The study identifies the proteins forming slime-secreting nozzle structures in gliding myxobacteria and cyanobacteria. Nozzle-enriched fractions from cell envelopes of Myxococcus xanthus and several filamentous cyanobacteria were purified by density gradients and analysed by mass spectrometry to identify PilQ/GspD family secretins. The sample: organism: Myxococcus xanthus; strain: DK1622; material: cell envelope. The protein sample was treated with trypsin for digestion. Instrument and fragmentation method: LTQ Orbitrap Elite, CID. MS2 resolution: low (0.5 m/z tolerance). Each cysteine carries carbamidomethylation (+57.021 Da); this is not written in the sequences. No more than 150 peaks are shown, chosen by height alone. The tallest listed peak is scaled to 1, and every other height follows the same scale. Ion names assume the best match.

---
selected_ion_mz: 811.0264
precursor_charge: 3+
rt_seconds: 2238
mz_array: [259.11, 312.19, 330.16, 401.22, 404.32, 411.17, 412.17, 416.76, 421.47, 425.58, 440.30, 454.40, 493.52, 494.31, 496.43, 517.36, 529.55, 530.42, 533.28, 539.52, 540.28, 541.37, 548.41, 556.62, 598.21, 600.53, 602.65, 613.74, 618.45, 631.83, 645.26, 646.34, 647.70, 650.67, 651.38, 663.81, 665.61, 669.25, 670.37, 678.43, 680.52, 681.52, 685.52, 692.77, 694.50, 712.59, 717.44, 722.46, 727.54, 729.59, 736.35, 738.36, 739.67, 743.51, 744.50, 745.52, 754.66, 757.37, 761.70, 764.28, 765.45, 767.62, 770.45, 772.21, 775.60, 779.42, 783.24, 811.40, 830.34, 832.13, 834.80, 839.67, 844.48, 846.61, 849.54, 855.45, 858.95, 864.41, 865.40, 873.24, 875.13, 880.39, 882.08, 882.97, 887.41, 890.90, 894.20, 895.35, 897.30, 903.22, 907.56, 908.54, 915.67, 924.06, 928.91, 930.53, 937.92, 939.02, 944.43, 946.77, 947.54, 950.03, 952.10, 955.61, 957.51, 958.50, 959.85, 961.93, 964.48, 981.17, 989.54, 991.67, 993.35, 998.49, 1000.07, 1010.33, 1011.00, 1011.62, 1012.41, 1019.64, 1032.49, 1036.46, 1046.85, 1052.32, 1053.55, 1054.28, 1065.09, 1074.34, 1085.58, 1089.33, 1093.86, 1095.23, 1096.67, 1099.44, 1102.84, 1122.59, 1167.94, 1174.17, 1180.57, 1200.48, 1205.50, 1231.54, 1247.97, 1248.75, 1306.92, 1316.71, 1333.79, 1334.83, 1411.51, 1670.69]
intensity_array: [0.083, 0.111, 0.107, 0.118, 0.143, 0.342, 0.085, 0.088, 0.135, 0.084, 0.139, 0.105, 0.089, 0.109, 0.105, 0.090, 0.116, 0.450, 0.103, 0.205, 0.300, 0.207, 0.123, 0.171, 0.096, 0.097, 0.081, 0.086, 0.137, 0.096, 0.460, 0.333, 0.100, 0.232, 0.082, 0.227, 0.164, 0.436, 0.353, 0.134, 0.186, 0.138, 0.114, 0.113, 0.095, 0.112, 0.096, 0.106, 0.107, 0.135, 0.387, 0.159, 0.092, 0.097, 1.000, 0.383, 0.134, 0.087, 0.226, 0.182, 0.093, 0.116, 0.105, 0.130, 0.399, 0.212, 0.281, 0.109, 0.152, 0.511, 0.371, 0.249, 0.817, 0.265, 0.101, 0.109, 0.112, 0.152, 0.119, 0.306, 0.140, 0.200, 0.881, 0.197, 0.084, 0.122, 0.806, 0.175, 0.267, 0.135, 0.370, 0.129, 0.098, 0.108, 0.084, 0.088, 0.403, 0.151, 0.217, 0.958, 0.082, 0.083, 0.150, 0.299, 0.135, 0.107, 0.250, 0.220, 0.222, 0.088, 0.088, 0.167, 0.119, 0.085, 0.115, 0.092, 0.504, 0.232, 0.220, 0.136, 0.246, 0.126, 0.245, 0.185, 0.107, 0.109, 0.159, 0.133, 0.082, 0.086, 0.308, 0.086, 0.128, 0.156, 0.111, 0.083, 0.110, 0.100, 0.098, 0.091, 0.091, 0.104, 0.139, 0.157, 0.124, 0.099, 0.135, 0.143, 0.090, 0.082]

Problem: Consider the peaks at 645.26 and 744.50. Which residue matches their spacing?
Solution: Observed 99.24, residue mass 99.07, matched to valine (V).

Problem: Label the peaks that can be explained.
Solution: 530.42 [y5] | 645.26 [y6] | 744.50 [y7] | 907.56 [y8] | 964.48 [y9] | 882.08 [y15 2+] | 946.77 [y16 2+] | 1011.00 [y17 2+] | 411.17 [b4] | 540.28 [b5] | 669.25 [b6] | 832.13 [b7] | 844.48 [b14 2+] | 894.20 [b15 2+] | 1000.07 [b17 2+] | 312.19 [a3] | 412.17 [b4 13C] | 745.52 [y7 13C] | 908.54 [y8 13C]

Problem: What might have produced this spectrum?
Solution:
#1 (-17.03)-QDIAEEYEYQQSGYVDPNTAK | 0.99

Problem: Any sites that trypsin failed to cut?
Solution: No.